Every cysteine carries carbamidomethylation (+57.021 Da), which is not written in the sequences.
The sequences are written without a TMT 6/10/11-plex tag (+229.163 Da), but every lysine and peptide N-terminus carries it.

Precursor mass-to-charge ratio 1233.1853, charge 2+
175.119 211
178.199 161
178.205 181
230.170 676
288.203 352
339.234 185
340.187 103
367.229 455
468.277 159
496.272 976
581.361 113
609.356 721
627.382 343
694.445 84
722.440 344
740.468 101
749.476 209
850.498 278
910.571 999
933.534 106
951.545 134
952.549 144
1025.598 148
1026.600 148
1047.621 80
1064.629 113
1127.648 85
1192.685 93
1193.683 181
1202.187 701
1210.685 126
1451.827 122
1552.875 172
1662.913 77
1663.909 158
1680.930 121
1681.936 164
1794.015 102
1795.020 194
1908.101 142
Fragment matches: y1 175.119 | y2 288.203 | y5 627.382 | y6 740.468 | y8 910.571 | y9 1025.598 | b1 367.229 | b2 496.272 | b3 609.356 | b4 722.440 | b5 850.498 | b6 951.545 | b7 1064.629 | b8 1192.685 | b6-H2O 933.534 | a1 339.234 | a2 468.277 | a3 581.361 | a4 694.445 | PLE internal 340.187 | cleaved tag 230.170 | b6 isotope 952.549 | y9 isotope 1026.600
Assignment: HEIIQTLQM(+15.99)TDGLIPLEIR
Conf.: confident, 99%
Chemical formula: C106[13C]4H186N27[15N]O33S | Calculated mass: 2464.3562 Da | Mass error: -0.1 ppm | Measured neutral mass: 2464.356 Da

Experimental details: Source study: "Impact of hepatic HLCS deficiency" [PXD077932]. The analysed material came from Mus musculus. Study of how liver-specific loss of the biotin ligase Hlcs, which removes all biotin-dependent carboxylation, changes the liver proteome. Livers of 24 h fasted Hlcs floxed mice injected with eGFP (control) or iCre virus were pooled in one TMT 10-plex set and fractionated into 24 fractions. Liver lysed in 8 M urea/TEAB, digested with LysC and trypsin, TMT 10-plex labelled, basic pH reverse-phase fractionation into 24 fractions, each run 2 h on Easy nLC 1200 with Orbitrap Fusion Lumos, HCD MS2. Experimental condition: run type: fraction series; material: liver; genotype: Hlcs floxed; time: 24 h fasted; tmt mix: eGFP-injected control and iCre-injected Hlcs liver knockout; fraction: 10. The digesting enzyme was trypsin. Instrument: Orbitrap Fusion Lumos, HCD.